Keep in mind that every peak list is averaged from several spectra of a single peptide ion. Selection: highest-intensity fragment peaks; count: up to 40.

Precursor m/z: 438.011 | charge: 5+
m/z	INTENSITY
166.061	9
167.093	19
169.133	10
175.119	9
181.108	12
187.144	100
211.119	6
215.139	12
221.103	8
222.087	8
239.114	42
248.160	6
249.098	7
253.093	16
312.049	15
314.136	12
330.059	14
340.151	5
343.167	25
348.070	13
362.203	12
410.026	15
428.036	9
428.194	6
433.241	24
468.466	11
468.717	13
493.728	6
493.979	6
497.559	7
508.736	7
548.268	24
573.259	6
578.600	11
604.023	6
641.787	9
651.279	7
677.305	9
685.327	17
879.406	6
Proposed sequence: TLTHATAHAHEHGHHDAGGTK
Match confidence: confident
Chemical formula: C91H136N34O30; Theoretical neutral mass: 2185.0162 Da; Matched intensity: 64%; Bonds covered: 13 of 20; Protein: Cytochrome bo(3) ubiquinol oxidase subunit 3 (cyoC, P0ABJ3); Protein positions: 5-25; Order not fixed by the main ion series: T1-L2, T3-H4, A5-A7, G13-H14, T20-K21
Peak identities: 187.144 is a2 | 239.114 is internal-TH | 343.167 is y7++ | 548.268 is y6 | 433.241 is y5 | 685.327 is y7 | 253.093 is internal-HD | 215.139 is b2 | 362.203 is y4 | 578.600 is y17+++ | 641.787 is y12++ | 677.305 is y13++ | 221.103 is internal-TH-H2O | 508.736 is y10++ | 497.559 is y14+++ | 573.259 is y11++ | 428.194 is y12+++ | 879.406 is y9 | 211.119 is internal-TH-CO | 248.160 is y2

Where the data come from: Sample origin: Escherichia coli. Note that fragmentation was by HCD.